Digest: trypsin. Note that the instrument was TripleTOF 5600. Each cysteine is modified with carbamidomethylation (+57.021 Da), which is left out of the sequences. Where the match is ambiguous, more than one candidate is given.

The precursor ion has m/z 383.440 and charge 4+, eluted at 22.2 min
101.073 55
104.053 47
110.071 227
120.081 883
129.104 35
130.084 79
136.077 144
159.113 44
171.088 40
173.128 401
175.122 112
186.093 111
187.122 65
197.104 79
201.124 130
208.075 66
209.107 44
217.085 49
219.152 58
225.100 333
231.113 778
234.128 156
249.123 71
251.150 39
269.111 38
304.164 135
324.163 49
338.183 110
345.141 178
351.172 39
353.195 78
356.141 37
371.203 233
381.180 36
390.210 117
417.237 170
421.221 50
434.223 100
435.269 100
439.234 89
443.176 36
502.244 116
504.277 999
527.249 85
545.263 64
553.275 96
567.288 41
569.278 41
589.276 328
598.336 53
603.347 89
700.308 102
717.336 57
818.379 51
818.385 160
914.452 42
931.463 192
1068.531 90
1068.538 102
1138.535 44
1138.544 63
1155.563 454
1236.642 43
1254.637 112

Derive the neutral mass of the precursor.
M = (m/z − 1.00728) × 4 = 1529.731 Da.

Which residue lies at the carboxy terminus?
K = lysine.

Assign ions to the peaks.
104.053 [immonium M] | 110.071 [immonium H] | 120.081 [immonium F] | 130.084 [y1-NH3] | 249.123 [a2] | 338.183 [int. SHL] | 353.195 [y3-H2O] | 356.141 [int. SMH] | 371.203 [y3] | 502.244 [y4] | 569.278 [y10-H2O++] | 589.276 [y5] | 700.308 [y6-NH3] | 717.336 [y6] | 818.385 [y7] | 914.452 [y8-NH3] | 931.463 [y8] | 1068.531 [y9] | 1138.535 [y10-NH3] | 1155.563 [y10] | 1254.637 [y11]

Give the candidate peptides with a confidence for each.
  EFVSHLTQSMHSK: confident, 99%

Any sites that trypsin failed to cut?
No missed cleavages.